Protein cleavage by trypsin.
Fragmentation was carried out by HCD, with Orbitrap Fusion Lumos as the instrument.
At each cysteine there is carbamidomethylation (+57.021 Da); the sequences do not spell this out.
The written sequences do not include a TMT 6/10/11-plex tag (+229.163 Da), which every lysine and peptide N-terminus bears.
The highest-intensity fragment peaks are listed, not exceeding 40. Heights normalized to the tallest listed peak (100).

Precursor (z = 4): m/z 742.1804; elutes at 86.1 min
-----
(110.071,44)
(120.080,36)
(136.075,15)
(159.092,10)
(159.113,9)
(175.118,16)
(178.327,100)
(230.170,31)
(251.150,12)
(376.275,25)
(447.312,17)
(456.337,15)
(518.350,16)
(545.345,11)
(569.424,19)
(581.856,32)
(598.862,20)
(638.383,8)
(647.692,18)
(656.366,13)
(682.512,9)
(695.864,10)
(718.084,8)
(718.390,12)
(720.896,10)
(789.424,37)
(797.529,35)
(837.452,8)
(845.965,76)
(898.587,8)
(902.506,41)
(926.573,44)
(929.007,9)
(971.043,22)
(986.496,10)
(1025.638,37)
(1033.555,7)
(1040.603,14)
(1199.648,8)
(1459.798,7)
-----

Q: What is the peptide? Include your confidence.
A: LLILDEVHLLHEDRGPVLESIVAR
Match confidence: 99%
Could also be: n/a

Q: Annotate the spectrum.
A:
ion	m/z
Imm-H	110.071
y1	175.118
tag ion	230.170
internal HL	251.150
b2	456.337
y5	545.345
b3	569.424
b8²⁺	581.856
y11²⁺	598.862
y17³⁺	647.692
y12²⁺	656.366
b4	682.512
y13²⁺	720.896
y14²⁺	789.424
b5	797.529
y22³⁺	837.452
y15²⁺	845.965
y16²⁺	902.506
b6	926.573
y17²⁺	971.043
b7	1025.638
y10	1040.603